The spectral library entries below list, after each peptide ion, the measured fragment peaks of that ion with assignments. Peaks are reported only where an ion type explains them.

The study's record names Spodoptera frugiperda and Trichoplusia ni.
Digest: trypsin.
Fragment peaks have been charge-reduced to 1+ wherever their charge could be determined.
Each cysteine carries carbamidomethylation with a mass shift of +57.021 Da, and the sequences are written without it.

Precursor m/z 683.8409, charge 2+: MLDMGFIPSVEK
120.0807 | 19 <imm(F)>
129.1021 | 11 <y1-H2O>
130.0862 | 5 <y1-NH3>
147.1125 | 11 <y1>
167.0811 | 5 <internal PS-H2O>
185.0917 | 8 <internal PS>
201.1228 | 5 <internal LD-CO>
217.1364 | 100 <a2>
219.0793 | 7 <internal DM-CO>
229.1179 | 8 <internal LD>
245.1312 | 20 <b2>
247.0741 | 6 <internal DM>
258.1442 | 11 <y2-H2O>
266.1501 | 13 <internal PSV-H2O>
276.1547 | 12 <y2>
284.1597 | 10 <internal PSV>
304.0952 | 16 <internal DMG>
318.1816 | 4 <internal GFI>
336.1351 | 7 <internal MGF>
360.1572 | 46 <b3>
375.2226 | 9 <y3>
413.2027 | 21 <internal PSVE>
451.1631 | 12 <internal DMGF>
462.2574 | 7 <y4>
541.2977 | 8 <y5-H2O>
559.3073 | 100 <y5>
672.3918 | 13 <y6>
819.4580 | 4 <y7>
876.4796 | 18 <y8>
1007.5241 | 8 <y9>
1122.5483 | 10 <y10>
How sure: firm, 99%

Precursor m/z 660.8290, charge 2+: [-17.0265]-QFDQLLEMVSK
120.0808 | 50 <imm(F)>
129.1022 | 40 <y1-H2O>
130.0860 | 21 <y1-NH3>
147.1125 | 38 <y1>
187.1076 | 8 <internal VS>
199.1799 | 9 <internal LL-CO>
215.1384 | 3 <internal LE-CO>
216.1336 | 18 <y2-H2O>
217.1181 | 3 <y2-NH3>
227.1742 | 14 <internal LL>
231.1126 | 64 <a2>
233.0955 | 4 <internal EM-CO>
234.1444 | 100 <y2>
242.1492 | 8 <internal QL>
243.1339 | 39 <internal LE>
244.0925 | 75 <internal DQ>
259.1071 | 44 <b2>
261.0899 | 14 <internal EM>
318.1467 | 3 <internal MVS>
333.2123 | 38 <y3>
356.2161 | 15 <internal LLE>
374.1339 | 74 <b3>
374.1743 | 24 <internal LEM>
391.1602 | 52 <internal FDQ>
464.2540 | 54 <y4>
474.1986 | 9 <a4>
484.1823 | 7 <b4-H2O>
485.1684 | 3 <b4-NH3>
502.1911 | 52 <b4>
575.2830 | 14 <y5-H2O>
593.2952 | 48 <y5>
615.2759 | 29 <b5>
706.3785 | 67 <y6>
819.4618 | 26 <y7>
How sure: firm, 99%

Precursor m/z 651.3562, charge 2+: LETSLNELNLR
161.0922 | 6 <internal TS-CO>
171.0766 | 6 <internal TS-H2O>
173.1287 | 100 <internal SL-CO>
175.1192 | 21 <y1>
189.0871 | 7 <internal TS>
201.1236 | 66 <internal SL>
215.1392 | 63 <a2>
228.1346 | 6 <internal LN>
243.1341 | 48 <b2>
244.0931 | 10 <internal NE>
288.2031 | 7 <y2>
326.1713 | 5 <b3-H2O>
344.1826 | 4 <b3>
357.1770 | 4 <internal LNE>
385.2167 | 6 <y3-NH3>
402.2469 | 12 <y3>
413.2030 | 5 <b4-H2O>
515.3310 | 23 <y4>
644.3732 | 17 <y5>
741.3896 | 8 <y6-NH3>
758.4153 | 55 <y6>
871.5016 | 21 <y7>
958.5320 | 34 <y8>
1041.5721 | 3 <y9-H2O>
1042.5570 | 4 <y9-NH3>
1059.5803 | 58 <y9>
1170.6106 | 5 <y10-H2O>
1188.6241 | 8 <y10>
How sure: firm, 99%

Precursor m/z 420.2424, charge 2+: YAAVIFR
112.0870 | 1 <imm(R-NH3)>
115.0867 | 2 <internal AA-CO>
120.0810 | 14 <imm(F)>
136.0757 | 100 <imm(Y)>
143.0815 | 1 <internal AA>
143.1179 | 9 <internal AV-CO>
158.0923 | 4 <y1-NH3>
171.1128 | 4 <internal AV>
175.1189 | 19 <y1>
185.1647 | 2 <internal VI-CO>
207.1127 | 45 <a2>
213.1598 | 1 <internal VI>
233.1647 | 4 <internal IF-CO>
235.1075 | 21 <b2>
242.1498 | 4 <internal AAV>
261.1576 | 4 <internal IF>
284.1964 | 3 <internal AVI>
305.1605 | 11 <y2-NH3>
322.1870 | 6 <y2>
355.2347 | 1 <internal AAVI>
418.2443 | 6 <y3-NH3>
435.2712 | 14 <y3>
534.3397 | 13 <y4>
605.3765 | 44 <y5>
676.4133 | 26 <y6>
How sure: firm, 99%